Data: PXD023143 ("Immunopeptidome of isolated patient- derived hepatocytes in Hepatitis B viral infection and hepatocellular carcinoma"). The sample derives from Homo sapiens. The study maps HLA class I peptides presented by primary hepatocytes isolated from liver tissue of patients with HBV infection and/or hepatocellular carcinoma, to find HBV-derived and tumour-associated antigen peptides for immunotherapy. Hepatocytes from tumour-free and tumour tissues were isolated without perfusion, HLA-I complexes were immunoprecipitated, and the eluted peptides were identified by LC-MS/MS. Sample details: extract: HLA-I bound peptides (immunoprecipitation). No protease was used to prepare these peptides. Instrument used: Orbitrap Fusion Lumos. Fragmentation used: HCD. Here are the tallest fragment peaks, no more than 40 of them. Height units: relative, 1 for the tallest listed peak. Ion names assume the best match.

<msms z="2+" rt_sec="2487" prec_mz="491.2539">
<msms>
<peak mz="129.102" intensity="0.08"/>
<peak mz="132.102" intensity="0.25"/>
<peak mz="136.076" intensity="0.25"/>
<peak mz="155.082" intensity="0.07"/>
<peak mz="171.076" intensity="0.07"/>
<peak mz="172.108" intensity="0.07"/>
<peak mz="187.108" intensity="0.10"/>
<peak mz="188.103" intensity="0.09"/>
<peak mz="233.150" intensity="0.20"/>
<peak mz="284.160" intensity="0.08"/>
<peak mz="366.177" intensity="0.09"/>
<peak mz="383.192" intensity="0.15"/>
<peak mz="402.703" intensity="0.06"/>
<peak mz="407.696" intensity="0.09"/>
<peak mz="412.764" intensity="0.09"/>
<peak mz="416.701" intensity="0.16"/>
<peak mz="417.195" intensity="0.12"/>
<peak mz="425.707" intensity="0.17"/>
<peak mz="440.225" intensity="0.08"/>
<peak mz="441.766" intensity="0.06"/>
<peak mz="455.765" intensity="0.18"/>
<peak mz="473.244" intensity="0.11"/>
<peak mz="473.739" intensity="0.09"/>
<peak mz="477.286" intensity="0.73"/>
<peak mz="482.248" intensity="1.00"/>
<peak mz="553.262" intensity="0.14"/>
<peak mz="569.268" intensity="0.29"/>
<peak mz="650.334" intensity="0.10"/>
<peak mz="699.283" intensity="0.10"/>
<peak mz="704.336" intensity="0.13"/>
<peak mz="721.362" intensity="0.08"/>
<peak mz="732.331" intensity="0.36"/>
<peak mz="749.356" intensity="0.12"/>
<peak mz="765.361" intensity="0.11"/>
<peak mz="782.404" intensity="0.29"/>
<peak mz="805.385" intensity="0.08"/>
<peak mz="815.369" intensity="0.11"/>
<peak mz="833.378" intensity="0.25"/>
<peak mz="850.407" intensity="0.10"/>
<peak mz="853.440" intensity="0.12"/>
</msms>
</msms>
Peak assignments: y1 +L 132.102, y2 +T 233.150, y6 782.404, y7 +A 853.440, b6 749.356, b7 +T 850.407, b7(2+) 425.707, y6-NH3(2+) 383.192, b4-NH3 440.225, b5-NH3 569.268, b6-NH3 732.331, b6-H2O(2+) 366.177, b7-NH3 833.378, b7-H2O(2+) 416.701, b7-NH3(2+) 417.195, a2 172.108, a6 721.362, precursor-H2O(2+) 482.248, immonium Y 136.076
Candidate: QATREYTL [confident, 99%]
Mods: none; Monoisotopic mass: 980.4927 Da; Intensity explained: 61%; Cleavages seen: 4 of 7; Organism: Homo sapiens; Residues the ladder does not order: T3-Y6